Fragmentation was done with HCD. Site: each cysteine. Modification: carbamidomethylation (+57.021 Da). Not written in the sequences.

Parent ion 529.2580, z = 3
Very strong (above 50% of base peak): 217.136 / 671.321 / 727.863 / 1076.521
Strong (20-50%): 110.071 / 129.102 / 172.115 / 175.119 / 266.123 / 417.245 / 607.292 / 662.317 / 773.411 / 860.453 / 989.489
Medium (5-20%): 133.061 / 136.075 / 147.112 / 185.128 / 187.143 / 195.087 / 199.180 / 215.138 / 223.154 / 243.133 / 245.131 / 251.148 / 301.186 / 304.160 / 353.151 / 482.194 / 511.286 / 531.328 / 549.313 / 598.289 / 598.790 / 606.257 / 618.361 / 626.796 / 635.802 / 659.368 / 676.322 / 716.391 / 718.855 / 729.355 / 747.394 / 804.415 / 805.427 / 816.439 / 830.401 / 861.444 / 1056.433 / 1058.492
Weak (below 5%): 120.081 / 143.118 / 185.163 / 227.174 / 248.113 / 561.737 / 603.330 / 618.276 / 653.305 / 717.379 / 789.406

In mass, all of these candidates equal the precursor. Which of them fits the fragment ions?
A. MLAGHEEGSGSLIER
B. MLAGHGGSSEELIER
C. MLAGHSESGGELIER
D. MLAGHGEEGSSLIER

C (MLAGHSESGGELIER). Per candidate, the matched b and y ions number 10 for A, 11 for B, 15 for C and 10 for D.

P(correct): 0.99
Fragment ions: 110.071 H immonium; 175.119 y1; 185.128 internal LA; 195.087 internal GH; 199.180 internal LI-28; 215.138 internal EL-28; 217.136 a2; 227.174 internal LI; 243.133 internal EL; 245.131 b2; 266.123 internal AGH; 304.160 y2; 417.245 y3; 598.289 y11-18^2; 607.292 y11^2; 626.796 y12-18^2; 635.802 y12^2; 659.368 y5; 662.317 y13-18^2; 671.321 y13^2; 716.391 y6; 718.855 y14-18^2; 727.863 y14^2; 773.411 y7; 860.453 y8; 989.489 y9; 1056.433 b11; 1076.521 y10